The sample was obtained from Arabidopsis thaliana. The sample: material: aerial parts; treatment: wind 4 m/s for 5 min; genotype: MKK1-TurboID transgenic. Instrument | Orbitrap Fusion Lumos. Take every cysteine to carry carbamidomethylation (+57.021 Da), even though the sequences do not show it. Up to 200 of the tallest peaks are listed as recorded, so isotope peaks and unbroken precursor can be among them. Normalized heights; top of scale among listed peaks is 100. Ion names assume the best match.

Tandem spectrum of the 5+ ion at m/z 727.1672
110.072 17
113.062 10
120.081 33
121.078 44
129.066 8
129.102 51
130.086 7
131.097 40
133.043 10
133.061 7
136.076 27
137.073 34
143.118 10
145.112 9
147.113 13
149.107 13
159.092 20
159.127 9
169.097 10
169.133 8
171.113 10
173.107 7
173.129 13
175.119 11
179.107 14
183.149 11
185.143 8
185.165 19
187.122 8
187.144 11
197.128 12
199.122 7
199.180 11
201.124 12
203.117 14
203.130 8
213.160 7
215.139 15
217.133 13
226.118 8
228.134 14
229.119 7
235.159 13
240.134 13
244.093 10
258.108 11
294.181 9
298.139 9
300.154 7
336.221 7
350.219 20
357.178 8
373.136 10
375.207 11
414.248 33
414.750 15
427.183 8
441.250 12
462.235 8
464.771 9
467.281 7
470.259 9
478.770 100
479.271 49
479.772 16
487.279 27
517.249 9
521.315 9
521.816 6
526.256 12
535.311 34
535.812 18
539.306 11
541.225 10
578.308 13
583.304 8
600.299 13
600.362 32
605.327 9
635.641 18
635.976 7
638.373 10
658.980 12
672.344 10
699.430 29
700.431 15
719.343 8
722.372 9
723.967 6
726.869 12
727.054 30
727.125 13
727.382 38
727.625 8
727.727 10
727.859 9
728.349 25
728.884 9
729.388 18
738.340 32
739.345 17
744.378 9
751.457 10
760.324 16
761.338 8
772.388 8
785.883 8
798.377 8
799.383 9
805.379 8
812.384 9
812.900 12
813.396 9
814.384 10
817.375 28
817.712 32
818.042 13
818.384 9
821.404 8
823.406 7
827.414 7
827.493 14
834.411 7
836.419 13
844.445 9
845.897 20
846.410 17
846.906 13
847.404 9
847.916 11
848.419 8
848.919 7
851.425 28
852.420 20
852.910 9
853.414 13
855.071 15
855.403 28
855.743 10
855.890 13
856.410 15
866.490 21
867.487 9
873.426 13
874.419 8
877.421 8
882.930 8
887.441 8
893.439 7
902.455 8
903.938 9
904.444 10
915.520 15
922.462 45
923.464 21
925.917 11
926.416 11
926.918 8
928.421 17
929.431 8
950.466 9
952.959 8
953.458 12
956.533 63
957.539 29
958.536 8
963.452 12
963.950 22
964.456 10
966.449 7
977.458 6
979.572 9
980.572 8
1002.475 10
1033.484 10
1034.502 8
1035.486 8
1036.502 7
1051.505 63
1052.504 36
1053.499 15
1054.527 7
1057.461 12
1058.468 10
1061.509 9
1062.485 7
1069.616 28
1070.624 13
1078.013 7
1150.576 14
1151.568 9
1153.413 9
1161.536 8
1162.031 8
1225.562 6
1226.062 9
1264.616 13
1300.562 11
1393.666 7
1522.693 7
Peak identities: 147.11 is y1 | 294.18 is y2 | 441.25 is y3 | 578.31 is y4 | 738.34 is y5 | 851.43 is y6 | 922.46 is y7 | 1051.51 is y8 | 526.26 is y8^2 | 1150.58 is y9 | 1264.62 is y10 | 1393.67 is y11 | 1522.69 is y12 | 845.90 is y14^2 | 925.92 is y15^2 | 1161.54 is y19^2 | 798.38 is y20^3 | 1225.56 is y21^2 | 817.38 is y21^3 | 855.07 is y22^3 | 213.16 is b2 | 350.22 is b3 | 487.28 is b4 | 600.36 is b5 | 699.43 is b6 | 827.49 is b7 | 414.25 is b7^2 | 956.53 is b8 | 478.77 is b8^2 | 1069.62 is b9 | 535.31 is b9^2 | 129.10 is y1-H2O | 130.09 is y1-NH3 | 517.25 is y8-H2O^2 | 966.45 is y16-H2O^2 | 470.26 is b8-NH3^2 | 185.17 is a2 | 129.07 is internal GA | 143.12 is internal LG-CO | 169.10 is internal PA | 171.11 is internal LG | 201.12 is internal VE-CO | 228.13 is internal VQ | 229.12 is internal VE | 244.09 is internal EN | 258.11 is internal QE | 298.14 is internal PAE | 300.15 is internal VEA | 357.18 is internal VQE | 373.14 is internal EEN | 427.18 is internal PAEE | 541.23 is internal PAEEN | 110.07 is imm(H) | 120.08 is imm(F) | 133.04 is imm(C(cam)) | 414.75 is b7^2 iso1 | 479.27 is b8^2 iso1 | 479.77 is b8^2 iso2 | 535.81 is b9^2 iso1 | 700.43 is b6 iso1 | 739.35 is y5 iso1 | 817.71 is y21^3 iso1 | 818.04 is y21^3 iso2 | 818.38 is y21^3 iso3 | 846.41 is y14^2 iso1 | 846.91 is y14^2 iso2 | 847.40 is y14^2 iso3 | 852.42 is y6 iso1 | 853.41 is y6 iso2 | 855.40 is y22^3 iso1 | 855.74 is y22^3 iso2 | 923.46 is y7 iso1 | 926.42 is y15^2 iso1 | 926.92 is y15^2 iso2 | 957.54 is b8 iso1 | 958.54 is b8 iso2 | 1052.50 is y8 iso1 | 1053.50 is y8 iso2 | 1070.62 is b9 iso1 | 1151.57 is y9 iso1 | 1162.03 is y19^2 iso1 | 1226.06 is y21^2 iso1
Best candidate: IVHHIVQELLGADEKVCPAEENVEAICHFFK
Match confidence: 99%
Other contenders: none
Molecular formula: C162H251N43O48S2
Theoretical neutral mass: 3630.7963 Da
Error: +0.9 ppm
Share of listed intensity explained: 53%
Cleavages seen: 25 of 30
Species: Arabidopsis thaliana
Observed mass: 3630.800 Da
Residues whose order the peaks leave open: I1-V2, D13-V16, P18-A19